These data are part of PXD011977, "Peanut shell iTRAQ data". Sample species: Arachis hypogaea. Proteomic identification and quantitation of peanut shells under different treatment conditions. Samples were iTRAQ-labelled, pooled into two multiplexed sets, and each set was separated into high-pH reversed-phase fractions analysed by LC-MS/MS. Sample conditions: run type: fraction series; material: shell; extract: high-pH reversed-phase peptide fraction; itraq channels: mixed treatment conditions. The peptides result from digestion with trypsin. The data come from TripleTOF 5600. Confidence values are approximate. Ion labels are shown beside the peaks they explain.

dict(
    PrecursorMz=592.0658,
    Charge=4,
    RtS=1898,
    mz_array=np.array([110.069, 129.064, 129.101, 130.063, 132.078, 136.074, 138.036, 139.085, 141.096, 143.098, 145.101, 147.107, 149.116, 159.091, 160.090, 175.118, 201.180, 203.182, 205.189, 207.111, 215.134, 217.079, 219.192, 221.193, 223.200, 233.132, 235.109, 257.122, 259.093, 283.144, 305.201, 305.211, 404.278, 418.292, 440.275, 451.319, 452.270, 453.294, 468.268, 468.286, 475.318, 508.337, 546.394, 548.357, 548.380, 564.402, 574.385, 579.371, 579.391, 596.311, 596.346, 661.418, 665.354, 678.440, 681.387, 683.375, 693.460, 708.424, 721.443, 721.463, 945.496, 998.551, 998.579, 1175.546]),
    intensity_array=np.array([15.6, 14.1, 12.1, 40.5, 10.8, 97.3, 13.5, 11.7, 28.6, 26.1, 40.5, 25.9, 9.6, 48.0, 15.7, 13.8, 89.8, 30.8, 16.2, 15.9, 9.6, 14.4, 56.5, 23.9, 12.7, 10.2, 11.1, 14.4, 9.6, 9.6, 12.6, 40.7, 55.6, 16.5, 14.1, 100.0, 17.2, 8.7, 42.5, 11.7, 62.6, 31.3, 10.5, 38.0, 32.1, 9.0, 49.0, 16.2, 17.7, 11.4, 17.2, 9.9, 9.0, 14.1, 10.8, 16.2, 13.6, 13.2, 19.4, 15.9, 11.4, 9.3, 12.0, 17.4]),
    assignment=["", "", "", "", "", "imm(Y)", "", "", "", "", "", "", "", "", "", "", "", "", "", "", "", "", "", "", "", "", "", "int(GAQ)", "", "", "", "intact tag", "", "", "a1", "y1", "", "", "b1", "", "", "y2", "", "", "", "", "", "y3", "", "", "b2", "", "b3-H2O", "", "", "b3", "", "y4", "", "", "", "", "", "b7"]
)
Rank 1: [iTRAQ8plex]-YQSFDTEIGAQIEAGK[iTRAQ8plex], probability 99%
PTMs: an iTRAQ 8-plex tag on the N-terminus and an iTRAQ 8-plex tag on K16 | Formula: C91[13C]14H165N25[15N]2O34 | Monoisotopic mass: 2364.2423 Da | Intensity explained: 28% | Measured neutral mass: 2364.234 Da